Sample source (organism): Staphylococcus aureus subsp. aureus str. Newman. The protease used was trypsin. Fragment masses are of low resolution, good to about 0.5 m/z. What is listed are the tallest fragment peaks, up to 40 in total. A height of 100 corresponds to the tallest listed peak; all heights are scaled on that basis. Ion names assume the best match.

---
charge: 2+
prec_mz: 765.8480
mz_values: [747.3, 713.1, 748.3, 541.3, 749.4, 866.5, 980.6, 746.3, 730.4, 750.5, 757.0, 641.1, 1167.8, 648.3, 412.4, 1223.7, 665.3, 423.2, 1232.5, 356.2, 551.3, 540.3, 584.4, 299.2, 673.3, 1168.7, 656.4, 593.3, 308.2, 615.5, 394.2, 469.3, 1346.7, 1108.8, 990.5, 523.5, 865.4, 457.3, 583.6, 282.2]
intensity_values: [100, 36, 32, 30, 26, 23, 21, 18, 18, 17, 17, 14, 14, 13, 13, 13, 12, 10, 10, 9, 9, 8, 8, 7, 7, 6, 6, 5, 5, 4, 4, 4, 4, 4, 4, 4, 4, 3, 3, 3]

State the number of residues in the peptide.
Residues: 12.

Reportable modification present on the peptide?
Yes. What should be reported: carbamidomethylation on C1 and a heavy SILAC label on R12.

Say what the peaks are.
299.2 y2 +NR(+10); 412.4 y3 +I; 541.3 y4 +E; 866.5 y7 +VPE; 980.6 y8 +N; 1108.8 y9 +Q; 1223.7 y10 +D; 308.2 b2 +C(cam)F; 423.2 b3 +D; 551.3 b4 +Q; 665.3 b5 +N; 990.5 b8 +VPE; 1232.5 b10 +EI; 1346.7 b11 +N; 282.2 y2-17; 394.2 y3-18; 523.5 y4-18; 648.3 b5-17; 746.3 b6-18; 747.3 b6-17; 757.0 p-18^2; 748.3 b6-17 isotope

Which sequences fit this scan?
C(cam)FDQNVPEEINR(+10)
P(correct): 99%